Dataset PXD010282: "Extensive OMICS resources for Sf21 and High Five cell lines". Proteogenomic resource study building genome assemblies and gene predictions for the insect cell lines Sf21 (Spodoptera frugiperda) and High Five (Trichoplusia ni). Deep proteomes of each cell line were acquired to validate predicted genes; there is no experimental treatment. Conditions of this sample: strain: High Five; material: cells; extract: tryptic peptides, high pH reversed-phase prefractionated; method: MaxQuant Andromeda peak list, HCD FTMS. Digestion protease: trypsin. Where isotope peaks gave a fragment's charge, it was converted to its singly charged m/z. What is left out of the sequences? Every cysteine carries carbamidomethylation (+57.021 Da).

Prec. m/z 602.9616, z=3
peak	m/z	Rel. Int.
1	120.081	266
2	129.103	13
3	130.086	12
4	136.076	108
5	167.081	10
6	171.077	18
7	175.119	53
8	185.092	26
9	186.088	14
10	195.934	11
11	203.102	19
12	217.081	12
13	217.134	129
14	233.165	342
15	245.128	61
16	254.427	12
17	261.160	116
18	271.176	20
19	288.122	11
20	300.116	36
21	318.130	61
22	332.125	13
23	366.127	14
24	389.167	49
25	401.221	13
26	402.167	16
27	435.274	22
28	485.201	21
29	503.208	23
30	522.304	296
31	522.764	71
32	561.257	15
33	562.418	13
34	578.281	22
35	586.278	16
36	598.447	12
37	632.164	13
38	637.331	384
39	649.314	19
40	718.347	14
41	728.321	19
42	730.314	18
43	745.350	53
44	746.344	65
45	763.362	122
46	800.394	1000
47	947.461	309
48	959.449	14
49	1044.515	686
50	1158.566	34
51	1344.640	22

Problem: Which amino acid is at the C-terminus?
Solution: That is arginine (R).

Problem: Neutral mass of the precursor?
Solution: 1805.863 Da. Working: subtract the proton mass 1.00728 from the m/z, then multiply by 3.

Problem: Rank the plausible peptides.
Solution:
1) FITTDANPFYDSFIR - 99%

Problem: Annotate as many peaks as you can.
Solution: 800.39 -> y6, 1044.52 -> y8, 637.33 -> y5, 233.17 -> a2, 947.46 -> y7, 522.30 -> y4, 120.08 -> imm F, 217.13 -> internal PF-CO, 763.36 -> b7, 261.16 -> b2, 136.08 -> imm Y, 522.76 -> y8 2+, 746.34 -> b7-NH3, 245.13 -> internal PF, 318.13 -> internal TTD, 745.35 -> b7-H2O, 175.12 -> y1, 389.17 -> internal TTDA, 1158.57 -> y9, 185.09 -> internal TT-H2O, 435.27 -> y3, 578.28 -> b5, 271.18 -> y2-NH3, 203.10 -> internal TT, 649.31 -> b6, 186.09 -> internal AN, 366.13 -> internal YDS, 217.08 -> internal TD

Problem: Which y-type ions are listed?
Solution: y1, y3, y4, y5, y6, y7, y8 and y9.